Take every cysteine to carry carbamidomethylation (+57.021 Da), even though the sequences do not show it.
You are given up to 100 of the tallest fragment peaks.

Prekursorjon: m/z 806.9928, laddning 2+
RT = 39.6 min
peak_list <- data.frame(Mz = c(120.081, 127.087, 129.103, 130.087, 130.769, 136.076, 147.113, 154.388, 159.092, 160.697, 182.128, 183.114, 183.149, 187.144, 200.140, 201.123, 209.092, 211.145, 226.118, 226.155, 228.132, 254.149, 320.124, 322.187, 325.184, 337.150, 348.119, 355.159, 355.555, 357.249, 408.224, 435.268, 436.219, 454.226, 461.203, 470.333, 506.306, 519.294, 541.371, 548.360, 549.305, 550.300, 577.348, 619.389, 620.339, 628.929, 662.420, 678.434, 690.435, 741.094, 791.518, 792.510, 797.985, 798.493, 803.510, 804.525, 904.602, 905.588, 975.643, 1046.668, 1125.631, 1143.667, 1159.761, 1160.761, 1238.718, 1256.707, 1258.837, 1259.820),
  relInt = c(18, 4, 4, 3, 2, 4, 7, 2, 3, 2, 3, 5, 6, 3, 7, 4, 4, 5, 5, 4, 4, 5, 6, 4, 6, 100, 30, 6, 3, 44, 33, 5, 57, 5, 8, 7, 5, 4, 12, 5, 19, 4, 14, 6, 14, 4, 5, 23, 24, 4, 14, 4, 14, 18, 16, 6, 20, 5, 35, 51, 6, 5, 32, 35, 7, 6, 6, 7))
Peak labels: y1-H2O at 129.103 | y1-NH3 at 130.087 | y1 at 147.113 | int LP-CO at 183.149 | b2-H2O at 209.092 | int LP at 211.145 | int PQ at 226.118 | int LHA at 322.187 | b3-H2O at 337.150 | b3 at 355.159 | y3 at 357.249 | b4-H2O at 436.219 | b4 at 454.226 | y4 at 470.333 | y5 at 541.371 | b5-H2O at 549.305 | b6-H2O at 620.339 | y6 at 678.434 | y7 at 791.518 | p-H2O++ at 797.985 | p-NH3++ at 798.493 | y8 at 904.602 | y9 at 975.643 | y10 at 1046.668 | b11-H2O at 1125.631 | b11 at 1143.667 | y11 at 1159.761 | y11 13C at 1160.761 | b12-H2O at 1238.718 | y12 at 1258.837
Proposed peptide: EPQVLAALLHALPLK
Estimated probability: 99%
Other possibilities: none close
PTMs: none | Chemical formula: C76H129N19O19 | Monoisotopic mass: 1611.9712 Da | Error: -0.1 ppm | Bonds covered: 11 of 14 | Taxon: Homo sapiens | Precursor neutral mass: 1611.971 Da | Stretches of unproven order: E1-Q3, P13-L14

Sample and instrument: The sample under study is from Homo sapiens. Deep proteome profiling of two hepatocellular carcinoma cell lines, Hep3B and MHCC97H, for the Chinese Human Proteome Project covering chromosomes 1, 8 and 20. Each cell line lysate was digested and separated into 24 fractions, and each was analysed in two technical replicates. Acquired with HCD fragmentation.